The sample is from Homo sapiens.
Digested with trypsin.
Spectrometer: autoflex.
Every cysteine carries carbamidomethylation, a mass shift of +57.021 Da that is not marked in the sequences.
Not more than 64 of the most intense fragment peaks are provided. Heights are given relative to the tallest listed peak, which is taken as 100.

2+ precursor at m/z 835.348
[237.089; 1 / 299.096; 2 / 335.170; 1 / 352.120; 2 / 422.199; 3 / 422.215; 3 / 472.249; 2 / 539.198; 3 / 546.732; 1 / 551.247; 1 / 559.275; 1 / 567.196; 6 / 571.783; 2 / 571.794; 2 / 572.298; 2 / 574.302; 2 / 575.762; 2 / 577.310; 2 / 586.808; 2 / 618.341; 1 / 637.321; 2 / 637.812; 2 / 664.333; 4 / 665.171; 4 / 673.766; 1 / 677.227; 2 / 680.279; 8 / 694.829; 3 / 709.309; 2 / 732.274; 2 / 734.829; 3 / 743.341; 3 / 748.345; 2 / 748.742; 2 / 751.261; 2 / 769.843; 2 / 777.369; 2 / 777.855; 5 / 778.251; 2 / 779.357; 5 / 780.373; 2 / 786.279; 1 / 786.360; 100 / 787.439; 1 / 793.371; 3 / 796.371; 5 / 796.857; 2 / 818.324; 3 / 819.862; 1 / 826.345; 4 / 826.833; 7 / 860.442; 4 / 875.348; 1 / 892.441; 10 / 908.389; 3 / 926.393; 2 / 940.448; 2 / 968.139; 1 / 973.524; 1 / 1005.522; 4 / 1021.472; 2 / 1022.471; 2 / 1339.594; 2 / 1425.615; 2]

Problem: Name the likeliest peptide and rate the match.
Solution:
1. NS[Phospho]DMHLLDLESMGK - 99%

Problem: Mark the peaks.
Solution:
335.170  y3 +MGK
422.199  y4 +S
551.247  y5 +E
664.333  y6 +L
779.357  y7 +D
892.441  y8 +L
1005.522  y9 +L
571.794  y10(2+) +H
637.321  y11(2+) +M
694.829  y12(2+) +D
665.171  b5
778.251  b6 +L
299.096  b3-98
567.196  b5-98
680.279  b6-98
793.371  b7-98
908.389  b8-98
1021.472  b9-98
575.762  b10-98(2+)
1425.615  b13-98
786.360  precursor-98(2+)
826.345  precursor-18(2+)
826.833  precursor-17(2+)